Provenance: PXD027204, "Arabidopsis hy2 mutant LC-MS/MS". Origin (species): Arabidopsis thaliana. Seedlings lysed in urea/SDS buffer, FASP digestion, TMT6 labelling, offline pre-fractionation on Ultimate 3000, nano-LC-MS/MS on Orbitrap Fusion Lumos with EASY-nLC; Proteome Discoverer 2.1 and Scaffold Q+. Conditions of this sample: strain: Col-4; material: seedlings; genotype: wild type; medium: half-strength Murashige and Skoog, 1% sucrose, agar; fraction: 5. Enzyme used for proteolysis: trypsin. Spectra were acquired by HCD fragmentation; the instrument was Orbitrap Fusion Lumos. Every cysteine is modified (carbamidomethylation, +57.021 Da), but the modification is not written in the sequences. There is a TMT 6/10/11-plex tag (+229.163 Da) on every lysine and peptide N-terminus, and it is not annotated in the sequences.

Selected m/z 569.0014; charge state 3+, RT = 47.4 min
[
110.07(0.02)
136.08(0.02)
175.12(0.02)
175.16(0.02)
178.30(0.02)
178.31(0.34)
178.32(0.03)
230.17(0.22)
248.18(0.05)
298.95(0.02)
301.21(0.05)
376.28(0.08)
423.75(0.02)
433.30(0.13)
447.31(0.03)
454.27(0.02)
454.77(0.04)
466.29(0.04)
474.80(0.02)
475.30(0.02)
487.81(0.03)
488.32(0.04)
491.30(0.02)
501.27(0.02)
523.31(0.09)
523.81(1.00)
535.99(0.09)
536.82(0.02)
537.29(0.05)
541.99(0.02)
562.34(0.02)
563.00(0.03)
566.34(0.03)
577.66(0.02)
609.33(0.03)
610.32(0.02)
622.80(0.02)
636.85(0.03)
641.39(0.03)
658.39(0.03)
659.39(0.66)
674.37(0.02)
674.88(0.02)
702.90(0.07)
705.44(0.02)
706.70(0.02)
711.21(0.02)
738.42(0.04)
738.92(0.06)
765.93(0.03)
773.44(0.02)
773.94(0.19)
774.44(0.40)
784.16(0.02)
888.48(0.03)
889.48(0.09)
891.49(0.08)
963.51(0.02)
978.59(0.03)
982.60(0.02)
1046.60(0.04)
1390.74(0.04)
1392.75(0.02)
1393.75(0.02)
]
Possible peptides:
1. ASWKDPEGK 99%
Monoisotopic mass: 1703.9815 Da
Mass error: +0.5 ppm
Share of listed intensity explained: 51%
Backbone bonds with an ion: 7 of 8
Protein: Peptidyl-prolyl cis-trans isomerase Pin1 (PIN1, Q9SL42)
Protein positions: 23-31
Taxon: Arabidopsis thaliana
Peak identities: 376.28 -> y1, 433.30 -> y2, 562.34 -> y3, 659.39 -> y4, 566.34 -> y6 2+, 702.90 -> y8 2+, 301.21 -> b1, 466.29 -> b4 2+, 1046.60 -> b5, 523.81 -> b5 2+, 636.85 -> b7 2+, 641.39 -> y4-H2O, 563.00 -> precursor-H2O 3+, 230.17 -> tag ion